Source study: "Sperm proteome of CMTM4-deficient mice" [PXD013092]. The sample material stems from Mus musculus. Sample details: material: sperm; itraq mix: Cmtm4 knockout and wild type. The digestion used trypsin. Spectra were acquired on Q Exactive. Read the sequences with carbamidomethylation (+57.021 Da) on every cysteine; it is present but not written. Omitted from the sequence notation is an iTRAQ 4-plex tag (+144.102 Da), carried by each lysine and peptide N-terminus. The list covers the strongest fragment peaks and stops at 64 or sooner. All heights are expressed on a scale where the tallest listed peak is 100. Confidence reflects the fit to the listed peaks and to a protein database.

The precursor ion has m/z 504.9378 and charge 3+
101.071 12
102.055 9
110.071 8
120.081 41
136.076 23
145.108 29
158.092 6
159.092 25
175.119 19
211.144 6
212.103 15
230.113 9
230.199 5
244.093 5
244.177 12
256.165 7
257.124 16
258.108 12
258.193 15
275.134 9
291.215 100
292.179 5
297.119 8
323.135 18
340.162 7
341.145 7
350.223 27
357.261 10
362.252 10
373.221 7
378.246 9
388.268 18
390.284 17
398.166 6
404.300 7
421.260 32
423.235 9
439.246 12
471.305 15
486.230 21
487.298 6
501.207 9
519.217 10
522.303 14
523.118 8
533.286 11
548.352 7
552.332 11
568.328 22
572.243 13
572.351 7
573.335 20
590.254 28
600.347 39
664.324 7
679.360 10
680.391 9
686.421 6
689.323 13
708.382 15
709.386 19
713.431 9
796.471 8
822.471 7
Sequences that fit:
1) MISGMYLGEIVR (90%)
Cleavages seen: 5 of 11; Observed mass: 1511.792 Da; Order not shown by the fragments: M1-G4, G8-V11
Fragment matches: 145.108: whole tag; 136.076: immonium Y; 573.335: y(5); 175.119: y(1); 533.286: b(4); 102.055: immonium E; 664.324: b(5); 158.092: y(1)-17; 686.421: y(6)